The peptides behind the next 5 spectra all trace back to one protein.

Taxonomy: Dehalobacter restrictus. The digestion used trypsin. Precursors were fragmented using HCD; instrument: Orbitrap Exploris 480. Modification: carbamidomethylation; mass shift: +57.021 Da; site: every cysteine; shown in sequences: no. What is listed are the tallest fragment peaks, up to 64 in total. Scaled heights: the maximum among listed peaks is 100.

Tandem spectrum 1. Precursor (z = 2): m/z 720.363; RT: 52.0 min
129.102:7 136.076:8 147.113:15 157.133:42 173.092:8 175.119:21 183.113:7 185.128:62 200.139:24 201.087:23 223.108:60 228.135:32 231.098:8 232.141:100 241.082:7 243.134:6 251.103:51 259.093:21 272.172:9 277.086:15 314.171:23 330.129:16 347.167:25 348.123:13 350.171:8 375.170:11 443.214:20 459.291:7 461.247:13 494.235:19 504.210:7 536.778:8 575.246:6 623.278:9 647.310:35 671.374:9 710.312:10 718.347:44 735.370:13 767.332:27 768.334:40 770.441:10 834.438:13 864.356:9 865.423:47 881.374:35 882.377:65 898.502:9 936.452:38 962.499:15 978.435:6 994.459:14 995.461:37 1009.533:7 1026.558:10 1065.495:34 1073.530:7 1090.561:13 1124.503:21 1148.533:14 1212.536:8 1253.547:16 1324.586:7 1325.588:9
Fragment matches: 147.113 is y1+ +K, 459.291 is y4+ +QAI, 735.370 is y6+ +M[Oxidation]E, 834.438 is y7+ +V, 962.499 is y8+ +Q, 1090.561 is y9+ +Q, 251.103 is b2+ +SY, 350.171 is b3+ +V, 129.102 is y1-H2O+, 671.374 is y6-CH4SO+, 718.347 is y6-NH3+, 770.441 is y7-CH4SO+, 898.502 is y8-CH4SO+, 1026.558 is y9-CH4SO+, 1073.530 is y9-NH3+, 536.778 is y9-H2O++, 223.108 is a2+, 136.076 is imm. Y
Putative IDs:
- SYVQQVM[Oxidation]EQAIK	99%

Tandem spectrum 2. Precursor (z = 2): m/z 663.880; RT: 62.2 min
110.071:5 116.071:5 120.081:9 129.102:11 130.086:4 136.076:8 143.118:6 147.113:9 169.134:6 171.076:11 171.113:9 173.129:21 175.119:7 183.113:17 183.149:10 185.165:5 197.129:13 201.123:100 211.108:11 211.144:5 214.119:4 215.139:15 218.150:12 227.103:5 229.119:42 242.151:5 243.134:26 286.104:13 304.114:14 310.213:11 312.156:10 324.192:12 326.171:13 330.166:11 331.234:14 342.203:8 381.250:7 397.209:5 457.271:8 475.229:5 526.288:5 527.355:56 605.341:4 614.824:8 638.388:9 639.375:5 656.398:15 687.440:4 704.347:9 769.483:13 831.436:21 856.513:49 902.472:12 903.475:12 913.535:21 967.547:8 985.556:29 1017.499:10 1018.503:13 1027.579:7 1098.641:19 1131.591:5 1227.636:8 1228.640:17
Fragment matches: 147.113 is y1+ +K, 218.150 is y2+ +A, 331.234 is y3+ +I, 527.355 is y5+ +PV, 656.398 is y6+ +E, 769.483 is y7+ +L, 856.513 is y8+ +S, 985.556 is y9+ +E, 1098.641 is y10+ +L, 229.119 is b2+ +EV, 342.203 is b3+ +L, 129.102 is y1-H2O+, 130.086 is y1-NH3+, 638.388 is y6-H2O+, 639.375 is y6-NH3+, 967.547 is y9-H2O+, 211.108 is b2-H2O+, 324.192 is b3-H2O+, 201.123 is a2+, 169.134 is PV-CO internal, 197.129 is PV internal, 215.139 is LE-CO internal, 227.103 is EP internal, 243.134 is LE internal, 310.213 is PVI internal, 312.156 is LES-H2O internal, 326.171 is EPV internal, 330.166 is LES internal, 381.250 is PVIA internal
Putative IDs:
- EVLESLEPVIAK	99%

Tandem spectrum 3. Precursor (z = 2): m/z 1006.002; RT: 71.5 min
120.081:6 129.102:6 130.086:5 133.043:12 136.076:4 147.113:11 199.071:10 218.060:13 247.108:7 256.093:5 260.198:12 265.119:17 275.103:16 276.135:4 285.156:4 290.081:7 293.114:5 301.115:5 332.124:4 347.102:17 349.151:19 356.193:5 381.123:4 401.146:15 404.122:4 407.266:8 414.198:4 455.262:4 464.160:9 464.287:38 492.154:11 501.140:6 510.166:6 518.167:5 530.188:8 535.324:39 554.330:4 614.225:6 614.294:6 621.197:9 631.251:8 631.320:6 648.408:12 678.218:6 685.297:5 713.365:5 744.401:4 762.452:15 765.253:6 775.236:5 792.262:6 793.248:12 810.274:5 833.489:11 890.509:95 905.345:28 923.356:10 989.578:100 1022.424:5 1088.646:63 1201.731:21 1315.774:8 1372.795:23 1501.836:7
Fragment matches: 147.113 is y1+ +K, 260.198 is y2+ +L, 407.266 is y3+ +F, 464.287 is y4+ +G, 535.324 is y5+ +A, 648.408 is y6+ +I, 762.452 is y7+ +N, 833.489 is y8+ +A, 890.509 is y9+ +G, 989.578 is y10+ +V, 1088.646 is y11+ +V, 1201.731 is y12+ +L, 1315.774 is y13+ +N, 1372.795 is y14+ +G, 1501.836 is y15+ +E, 293.114 is b2+ +EY, 510.166 is b4+ +GC, 810.274 is b7+ +EGN, 923.356 is b8+ +L, 1022.424 is b9+ +V, 129.102 is y1-H2O+, 130.086 is y1-NH3+, 275.103 is b2-H2O+, 332.124 is b3-H2O+, 492.154 is b4-H2O+, 621.197 is b5-H2O+, 678.218 is b6-H2O+, 792.262 is b7-H2O+, 793.248 is b7-NH3+, 905.345 is b8-H2O+, 265.119 is a2+, 218.060 is GC internal, 276.135 is AGF internal, 285.156 is GNL internal, 290.081 is CE internal, 301.115 is EGN internal, 347.102 is GCE internal, 356.193 is GANI internal, 381.123 is YGC internal, 404.122 is GCEG internal, 414.198 is EGNL internal, 120.081 is imm. F, 133.043 is imm. C(cam), 136.076 is imm. Y
Putative IDs:
- EYGCEGNLVVGANIAGFLK	99%

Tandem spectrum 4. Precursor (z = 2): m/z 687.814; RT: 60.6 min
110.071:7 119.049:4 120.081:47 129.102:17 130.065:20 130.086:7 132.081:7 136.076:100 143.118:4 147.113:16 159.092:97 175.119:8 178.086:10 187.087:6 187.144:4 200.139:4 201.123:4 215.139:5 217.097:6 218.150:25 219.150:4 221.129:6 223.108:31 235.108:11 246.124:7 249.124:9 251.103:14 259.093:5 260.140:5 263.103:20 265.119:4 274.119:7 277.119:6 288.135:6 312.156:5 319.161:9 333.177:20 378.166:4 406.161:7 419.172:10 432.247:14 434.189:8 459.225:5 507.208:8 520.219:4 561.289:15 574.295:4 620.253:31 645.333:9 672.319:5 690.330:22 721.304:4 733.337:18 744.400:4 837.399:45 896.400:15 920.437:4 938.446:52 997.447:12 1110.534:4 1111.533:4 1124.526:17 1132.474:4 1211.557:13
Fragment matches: 147.113 is y1+ +K, 218.150 is y2+ +A, 333.177 is y3+ +D, 432.247 is y4+ +V, 561.289 is y5+ +E, 690.330 is y6+ +E, 837.399 is y7+ +F, 938.446 is y8+ +T, 1124.526 is y9+ +W, 1211.557 is y10+ +S, 251.103 is b2+ +YS, 129.102 is y1-H2O+, 130.086 is y1-NH3+, 200.139 is y2-H2O+, 201.123 is y2-NH3+, 672.319 is y6-H2O+, 920.437 is y8-H2O+, 419.172 is b3-H2O+, 520.219 is b4-H2O+, 223.108 is a2+, 221.129 is TF-CO internal, 246.124 is SW-CO internal, 249.124 is TF internal, 259.093 is EE internal, 260.140 is WT-CO internal, 274.119 is SW internal, 277.119 is FE internal, 288.135 is WT internal, 378.166 is TFE internal, 406.161 is FEE internal, 507.208 is TFEE internal, 120.081 is imm. F, 136.076 is imm. Y, 159.092 is imm. W
Putative IDs:
- YSWTFEEVDAK	99%
Likely co-fragmented peptide: FDLTYIGEDGDK (2+, m/z 686.82): 263.103 is b2+, 319.161 is y3+, 434.189 is y4+, 620.253 is y6+, 733.337 is y7+, 896.400 is y8+, 997.447 is y9+, 1110.534 is y10+

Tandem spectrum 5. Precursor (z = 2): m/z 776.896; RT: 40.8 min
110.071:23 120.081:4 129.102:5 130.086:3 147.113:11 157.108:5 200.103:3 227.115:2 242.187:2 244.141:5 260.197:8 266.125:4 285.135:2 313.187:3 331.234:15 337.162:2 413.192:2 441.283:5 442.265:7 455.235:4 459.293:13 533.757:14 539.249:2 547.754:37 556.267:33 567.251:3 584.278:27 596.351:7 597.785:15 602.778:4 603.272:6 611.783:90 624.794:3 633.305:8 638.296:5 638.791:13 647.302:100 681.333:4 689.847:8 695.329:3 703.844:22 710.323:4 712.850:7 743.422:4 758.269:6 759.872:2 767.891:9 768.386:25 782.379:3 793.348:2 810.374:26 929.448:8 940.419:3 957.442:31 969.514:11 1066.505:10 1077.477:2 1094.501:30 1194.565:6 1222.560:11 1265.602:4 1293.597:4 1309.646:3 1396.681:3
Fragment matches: 147.113 is y1+ +K, 260.197 is y2+ +L, 331.234 is y3+ +A, 459.293 is y4+ +Q, 596.351 is y5+ +H, 743.422 is y6+ +F, 969.514 is y8+ +PE, 1309.646 is y11+ +PNE, 1396.681 is y12+ +S, 244.141 is b2+ +RS, 455.235 is b4+ +PN, 584.278 is b5+ +E, 681.333 is b6+ +P, 810.374 is b7+ +E, 957.442 is b8+ +F, 1094.501 is b9+ +H, 547.754 is b9++, 1222.560 is b10+ +Q, 611.783 is b10++, 1293.597 is b11+ +A, 647.302 is b11++, 703.844 is b12++ +L, 129.102 is y1-H2O+, 130.086 is y1-NH3+, 242.187 is y2-H2O+, 441.283 is y4-H2O+, 442.265 is y4-NH3+, 689.847 is y12-H2O++, 227.115 is b2-NH3+, 567.251 is b5-NH3+, 793.348 is b7-NH3+, 940.419 is b8-NH3+, 1077.477 is b9-NH3+, 602.778 is b10-H2O++, 603.272 is b10-NH3++, 638.296 is b11-H2O++, 638.791 is b11-NH3++, 695.329 is b12-NH3++, 782.379 is a7+, 929.448 is a8+, 1066.505 is a9+, 1194.565 is a10+, 1265.602 is a11+, 767.891 is prec-H2O++, 768.386 is prec-NH3++, 200.103 is QA internal, 266.125 is HQ internal, 285.135 is FH internal, 313.187 is QAL internal, 337.162 is HQA internal, 413.192 is FHQ internal, 710.323 is PEFHQA internal, 110.071 is imm. H, 120.081 is imm. F
Putative IDs:
- RSPNEPEFHQALK	99%

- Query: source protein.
  Glutamate dehydrogenase (GQ588_12140, A0A857DL77).

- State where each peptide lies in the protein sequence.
  SYVQQVMEQAIK (2-13), RSPNEPEFHQALK (14-26), EVLESLEPVIAK (27-38), YSWTFEEVDAK (387-397), EYGCEGNLVVGANIAGFLK (415-433).

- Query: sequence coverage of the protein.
  67 of 444 residues (15%).